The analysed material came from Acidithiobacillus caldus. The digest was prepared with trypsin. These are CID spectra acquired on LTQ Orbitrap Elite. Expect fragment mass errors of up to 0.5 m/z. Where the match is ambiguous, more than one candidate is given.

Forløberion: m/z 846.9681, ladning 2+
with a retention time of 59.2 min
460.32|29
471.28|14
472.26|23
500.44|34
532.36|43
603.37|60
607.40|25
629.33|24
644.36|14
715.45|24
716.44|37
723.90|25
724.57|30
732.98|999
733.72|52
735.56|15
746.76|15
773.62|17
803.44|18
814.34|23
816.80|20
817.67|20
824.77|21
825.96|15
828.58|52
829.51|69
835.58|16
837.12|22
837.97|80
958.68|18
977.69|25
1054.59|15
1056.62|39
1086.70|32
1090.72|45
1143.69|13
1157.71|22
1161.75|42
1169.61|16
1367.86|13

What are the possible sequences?
LDPPLAQELLAQQTR
Match confidence: 0.99
Close rivals: -

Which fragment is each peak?
532.36 [y(4)]; 603.37 [y(5)]; 607.40 [b(6)]; 716.44 [y(6)]; 732.98 [y(13)^2+]; 735.56 [b(7)]; 829.51 [y(7)]; 837.97 [p-H2O^2+]; 977.69 [b(9)]; 1086.70 [y(9)]; 1090.72 [b(10)]; 1143.69 [b(11)-H2O]; 1157.71 [y(10)]; 1161.75 [b(11)]

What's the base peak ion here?
The peak at m/z 732.98 is the ion y(13)^2+, which here means the last 13 residues (PPLAQELLAQQTR), charge 2+.

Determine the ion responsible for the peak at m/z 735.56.
At m/z 735.56 the ion is b(7), which denotes the first 7 residues (LDPPLAQ), charge 1+.

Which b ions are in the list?
b6, b7, b9, b10 and b11.

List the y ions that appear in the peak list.
y4, y5, y6, y7, y9, y10 and y13.